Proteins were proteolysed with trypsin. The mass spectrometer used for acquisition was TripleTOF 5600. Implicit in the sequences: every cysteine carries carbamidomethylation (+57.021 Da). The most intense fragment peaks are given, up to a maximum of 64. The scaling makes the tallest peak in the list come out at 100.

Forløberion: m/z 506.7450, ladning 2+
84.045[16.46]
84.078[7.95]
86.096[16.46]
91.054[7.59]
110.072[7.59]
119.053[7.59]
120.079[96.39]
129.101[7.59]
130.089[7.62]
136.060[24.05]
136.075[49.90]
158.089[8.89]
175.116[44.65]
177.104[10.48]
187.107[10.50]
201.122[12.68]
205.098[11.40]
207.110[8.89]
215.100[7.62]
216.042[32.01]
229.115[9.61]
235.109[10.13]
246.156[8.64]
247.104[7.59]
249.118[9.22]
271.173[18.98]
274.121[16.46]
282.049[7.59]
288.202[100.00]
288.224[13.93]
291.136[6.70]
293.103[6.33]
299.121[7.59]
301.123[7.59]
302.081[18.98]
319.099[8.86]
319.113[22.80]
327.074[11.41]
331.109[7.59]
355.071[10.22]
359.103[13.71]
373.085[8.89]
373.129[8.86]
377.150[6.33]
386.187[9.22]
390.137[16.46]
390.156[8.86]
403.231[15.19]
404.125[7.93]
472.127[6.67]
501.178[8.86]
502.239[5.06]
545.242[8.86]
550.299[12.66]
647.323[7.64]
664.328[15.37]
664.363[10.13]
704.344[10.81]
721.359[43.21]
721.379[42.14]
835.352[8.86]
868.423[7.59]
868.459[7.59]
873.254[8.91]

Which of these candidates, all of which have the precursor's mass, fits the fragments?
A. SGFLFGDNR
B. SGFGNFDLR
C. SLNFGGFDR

B, that is, SGFGNFDLR.

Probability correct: 0.99
Explained peaks:
86.096	imm L/I
120.079	imm F
175.116	y1
271.173	y2-17
274.121	b3-18
288.202	y2
403.231	y3
550.299	y4
647.323	y5-17
704.344	y6-17
721.359	y6
868.423	y7